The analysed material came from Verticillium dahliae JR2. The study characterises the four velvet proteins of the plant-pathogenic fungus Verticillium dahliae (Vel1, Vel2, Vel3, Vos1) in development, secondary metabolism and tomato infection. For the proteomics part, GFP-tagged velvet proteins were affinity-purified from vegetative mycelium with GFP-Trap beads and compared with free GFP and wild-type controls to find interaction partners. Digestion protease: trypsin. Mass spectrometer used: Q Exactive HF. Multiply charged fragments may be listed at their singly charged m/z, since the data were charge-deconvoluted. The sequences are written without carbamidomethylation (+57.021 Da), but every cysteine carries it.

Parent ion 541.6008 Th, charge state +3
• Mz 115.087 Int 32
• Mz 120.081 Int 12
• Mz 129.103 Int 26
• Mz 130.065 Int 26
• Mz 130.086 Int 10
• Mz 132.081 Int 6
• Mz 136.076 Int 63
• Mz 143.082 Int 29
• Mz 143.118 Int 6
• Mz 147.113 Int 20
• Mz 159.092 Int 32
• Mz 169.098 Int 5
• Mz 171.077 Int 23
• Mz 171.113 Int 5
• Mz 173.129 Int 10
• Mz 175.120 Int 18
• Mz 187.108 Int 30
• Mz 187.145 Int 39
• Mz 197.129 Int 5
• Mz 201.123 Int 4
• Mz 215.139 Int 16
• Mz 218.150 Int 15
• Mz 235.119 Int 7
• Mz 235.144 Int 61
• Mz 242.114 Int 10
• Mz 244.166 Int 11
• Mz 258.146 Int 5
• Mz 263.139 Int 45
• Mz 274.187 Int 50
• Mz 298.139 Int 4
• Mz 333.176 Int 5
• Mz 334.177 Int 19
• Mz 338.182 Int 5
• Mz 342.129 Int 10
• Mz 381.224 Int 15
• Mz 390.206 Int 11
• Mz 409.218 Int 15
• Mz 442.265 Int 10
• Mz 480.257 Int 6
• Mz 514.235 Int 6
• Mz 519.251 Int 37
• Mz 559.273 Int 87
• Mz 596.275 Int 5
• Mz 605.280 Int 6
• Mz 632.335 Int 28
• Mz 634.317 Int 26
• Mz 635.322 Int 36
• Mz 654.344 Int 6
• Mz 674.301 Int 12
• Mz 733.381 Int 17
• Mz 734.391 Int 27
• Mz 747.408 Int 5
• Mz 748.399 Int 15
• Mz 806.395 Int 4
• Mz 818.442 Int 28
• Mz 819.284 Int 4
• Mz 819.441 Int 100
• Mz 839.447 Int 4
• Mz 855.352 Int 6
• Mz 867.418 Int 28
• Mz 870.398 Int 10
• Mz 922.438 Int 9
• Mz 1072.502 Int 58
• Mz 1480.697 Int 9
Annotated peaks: 147.113 (y1), 218.150 (y2), 333.176 (y3), 559.273 (y5), 674.301 (y6), 1072.502 (y10), 605.280 (y11^2), 1480.697 (y14), 143.082 (b2), 129.103 (y1-18), 130.086 (y1-17), 201.123 (y2-17), 596.275 (y11-18^2), 115.087 (a2), 338.182 (internal-SIH), 342.129 (internal-DPE), 409.218 (internal-ASIH), 514.235 (internal-PAMVD)
Putative peptide: AAASIHPAMVDPEDAK
Conf.: very high, 99%
Elemental formula: C69H111N19O24S
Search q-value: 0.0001
Order taken from the database: A3-I5, P7-V10, P12-E13